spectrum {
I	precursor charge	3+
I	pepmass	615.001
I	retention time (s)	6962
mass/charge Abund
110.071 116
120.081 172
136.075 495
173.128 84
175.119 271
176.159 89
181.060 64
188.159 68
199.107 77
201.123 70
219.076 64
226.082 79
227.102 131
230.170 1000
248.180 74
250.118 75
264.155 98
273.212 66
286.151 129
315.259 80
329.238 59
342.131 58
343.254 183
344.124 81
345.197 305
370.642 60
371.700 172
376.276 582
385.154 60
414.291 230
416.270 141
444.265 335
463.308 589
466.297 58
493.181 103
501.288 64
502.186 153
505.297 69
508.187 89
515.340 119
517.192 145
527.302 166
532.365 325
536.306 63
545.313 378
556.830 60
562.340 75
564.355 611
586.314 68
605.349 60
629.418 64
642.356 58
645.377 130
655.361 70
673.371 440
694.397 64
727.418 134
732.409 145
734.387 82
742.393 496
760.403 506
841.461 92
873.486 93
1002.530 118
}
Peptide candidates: {"[+229.1629]-DVTQSLENYTSK[+229.1629]": "confident, 99%"}
PTMs: a TMT 6/10/11-plex tag on the N-terminus and a TMT 6/10/11-plex tag on K12 | Formula: C74[13C]8H133N17[15N]2O28 | Theoretical neutral mass: 1841.9777 Da | Intensity explained: 62% | Backbone bonds with an ion: 11 of 11 | Neutral mass: 1841.981 Da
Identified fragments:
m/z 230.170: tag ion
m/z 564.355: y3
m/z 463.308: y2
m/z 376.276: y1
m/z 760.403: b5
m/z 742.393: b5-H2O
m/z 136.075: imm Y
m/z 673.371: b4
m/z 545.313: b3
m/z 444.265: b2
m/z 345.197: b1
m/z 527.302: b3-H2O
m/z 732.409: a5
m/z 416.270: a2
m/z 727.418: y4
m/z 645.377: a4
m/z 1002.530: b7
m/z 873.486: b6
m/z 841.461: y5
m/z 173.128: internal VT-CO
m/z 655.361: b4-H2O
m/z 201.123: internal VT

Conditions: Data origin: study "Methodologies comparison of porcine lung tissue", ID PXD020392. Sample from Sus scrofa domesticus. Sample details: material: lung tissue; tmt mix: control and hydrogen sulfide inhalation lung samples; fraction: fraction 4. Protease: trypsin. Acquisition details: instrument Orbitrap Fusion Lumos, fragmentation HCD.